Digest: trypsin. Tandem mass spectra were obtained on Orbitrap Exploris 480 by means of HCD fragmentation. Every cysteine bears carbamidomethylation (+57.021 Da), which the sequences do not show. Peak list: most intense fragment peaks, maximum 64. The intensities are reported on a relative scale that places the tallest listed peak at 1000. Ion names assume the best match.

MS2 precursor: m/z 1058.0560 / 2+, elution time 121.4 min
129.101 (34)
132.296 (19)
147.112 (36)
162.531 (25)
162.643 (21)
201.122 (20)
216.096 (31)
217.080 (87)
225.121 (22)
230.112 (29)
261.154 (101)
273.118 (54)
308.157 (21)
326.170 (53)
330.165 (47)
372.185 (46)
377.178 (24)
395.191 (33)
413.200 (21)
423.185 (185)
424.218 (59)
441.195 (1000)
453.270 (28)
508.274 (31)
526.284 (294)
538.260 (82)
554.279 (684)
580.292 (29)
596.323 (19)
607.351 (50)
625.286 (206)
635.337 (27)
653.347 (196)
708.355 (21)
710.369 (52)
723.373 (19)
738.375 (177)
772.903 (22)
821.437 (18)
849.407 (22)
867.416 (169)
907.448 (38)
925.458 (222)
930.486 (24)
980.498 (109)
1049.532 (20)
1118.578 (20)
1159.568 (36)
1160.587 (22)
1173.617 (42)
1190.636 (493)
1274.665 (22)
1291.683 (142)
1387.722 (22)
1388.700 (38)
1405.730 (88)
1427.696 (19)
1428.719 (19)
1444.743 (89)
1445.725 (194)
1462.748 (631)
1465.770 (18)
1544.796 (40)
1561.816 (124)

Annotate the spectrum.
y1 (147.112), y2 (261.154), y3 (424.218), y4 (538.260), y5 (625.286), y6 (738.375), y7 (867.416), y8 (980.498), y10 (1190.636), y11 (1291.683), y12 (1405.730), y13 (1462.748), y14 (1561.816), b2 (225.121), b3 (326.170), b4 (441.195), b5 (554.279), b6 (653.347), b7 (710.369), b9 (925.458), y1-H2O (129.101), y7-H2O (849.407), y10-NH3 (1173.617), y11-NH3 (1274.665), y12-H2O (1387.722), y12-NH3 (1388.700), y13-H2O (1444.743), y13-NH3 (1445.725), y14-NH3 (1544.796), y14-NH3 2+ (772.903), b3-H2O (308.157), b4-H2O (423.185), b6-H2O (635.337), b9-H2O (907.448), a4 (413.200), a5 (526.284), prec-NH3 2+ (1049.532), int LS (201.122), int NT (216.096), int TD (217.080), int GNT (273.118), int LTD (330.165), int VGNT (372.185), int PLLE (453.270)

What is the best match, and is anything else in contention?
(pyro)-QLTDLVGNTPLLELSNYNK 0.99

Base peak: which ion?
The identity of the m/z 441.195 peak is b4: the first 4 residues (QLTD), charge 1+.